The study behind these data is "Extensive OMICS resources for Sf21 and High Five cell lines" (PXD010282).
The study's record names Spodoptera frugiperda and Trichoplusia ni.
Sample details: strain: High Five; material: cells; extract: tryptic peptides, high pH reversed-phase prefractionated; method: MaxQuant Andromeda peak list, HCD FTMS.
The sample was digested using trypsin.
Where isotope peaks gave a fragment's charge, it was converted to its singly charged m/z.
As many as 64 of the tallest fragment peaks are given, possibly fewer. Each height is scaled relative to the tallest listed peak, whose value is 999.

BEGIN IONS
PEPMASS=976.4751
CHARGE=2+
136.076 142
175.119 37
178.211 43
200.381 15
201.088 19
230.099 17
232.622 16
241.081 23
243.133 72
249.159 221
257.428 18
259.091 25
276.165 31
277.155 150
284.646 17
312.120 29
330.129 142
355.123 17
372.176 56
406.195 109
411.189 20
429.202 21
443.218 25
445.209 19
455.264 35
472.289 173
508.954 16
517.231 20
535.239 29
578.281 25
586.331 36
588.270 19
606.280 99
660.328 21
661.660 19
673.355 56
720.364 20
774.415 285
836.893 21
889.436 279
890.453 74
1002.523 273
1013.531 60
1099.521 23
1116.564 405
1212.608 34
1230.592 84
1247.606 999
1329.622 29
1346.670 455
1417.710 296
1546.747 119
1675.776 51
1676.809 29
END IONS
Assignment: YLEEAVMNLDTSNPVTR (99%)
Mods: none; Chemical formula: C83H134N22O30S; Precursor mass error: -0.0 ppm; Share of listed intensity explained: 90%; Bonds covered: 14 of 16; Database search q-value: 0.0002; Neutral mass: 1950.936 Da; Order not shown by the fragments: Y1-L2, P14-V15
Ion assignments: imm Y 136.08; y1 175.12; internal EA 201.09; internal EE-H2O 241.08; internal LE 243.13; a2 249.16; internal EE 259.09; y2 276.17; b2 277.16; internal EEA-H2O 312.12; internal EEA 330.13; internal LEE 372.18; b3 406.20; y4-NH3 455.26; y4 472.29; b4-H2O 517.23; b4 535.24; a5 578.28; y5 586.33; b5-H2O 588.27; b5 606.28; y6 673.36; y7 774.42; y8 889.44; y9 1002.52; y10-NH3 1099.52; y10 1116.56; y11-NH3 1230.59; y11 1247.61; y12 1346.67; y13 1417.71; y14 1546.75; y15 1675.78; b15 1676.81